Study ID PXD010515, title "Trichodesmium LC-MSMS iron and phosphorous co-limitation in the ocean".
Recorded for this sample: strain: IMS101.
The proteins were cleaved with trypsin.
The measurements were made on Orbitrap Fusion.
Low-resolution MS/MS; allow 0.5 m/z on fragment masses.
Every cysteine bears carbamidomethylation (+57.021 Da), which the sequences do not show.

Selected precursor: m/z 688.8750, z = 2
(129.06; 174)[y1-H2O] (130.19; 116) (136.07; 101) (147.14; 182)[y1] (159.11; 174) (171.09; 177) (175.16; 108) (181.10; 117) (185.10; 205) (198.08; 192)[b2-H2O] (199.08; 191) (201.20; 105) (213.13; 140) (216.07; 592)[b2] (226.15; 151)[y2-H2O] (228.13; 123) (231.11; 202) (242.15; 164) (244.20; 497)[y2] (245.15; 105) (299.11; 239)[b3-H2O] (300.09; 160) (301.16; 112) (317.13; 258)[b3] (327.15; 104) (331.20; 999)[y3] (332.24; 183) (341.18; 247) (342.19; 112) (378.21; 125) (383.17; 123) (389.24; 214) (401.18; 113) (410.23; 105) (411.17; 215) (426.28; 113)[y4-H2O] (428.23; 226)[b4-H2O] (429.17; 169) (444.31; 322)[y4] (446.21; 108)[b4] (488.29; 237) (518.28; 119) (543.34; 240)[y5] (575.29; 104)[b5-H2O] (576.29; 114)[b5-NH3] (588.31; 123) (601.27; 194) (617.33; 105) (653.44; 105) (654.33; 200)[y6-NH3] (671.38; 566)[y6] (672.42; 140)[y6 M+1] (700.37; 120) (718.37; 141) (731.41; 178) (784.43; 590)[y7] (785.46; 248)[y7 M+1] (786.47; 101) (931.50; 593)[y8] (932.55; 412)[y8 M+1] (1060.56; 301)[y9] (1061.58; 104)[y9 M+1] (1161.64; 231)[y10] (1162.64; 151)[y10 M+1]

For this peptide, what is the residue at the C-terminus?
Lysine [K].

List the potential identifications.
1. TNTEFIQVISPK [firm, 99%]

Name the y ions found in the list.
y1, y2, y3, y4, y5, y6, y7, y8, y9 and y10.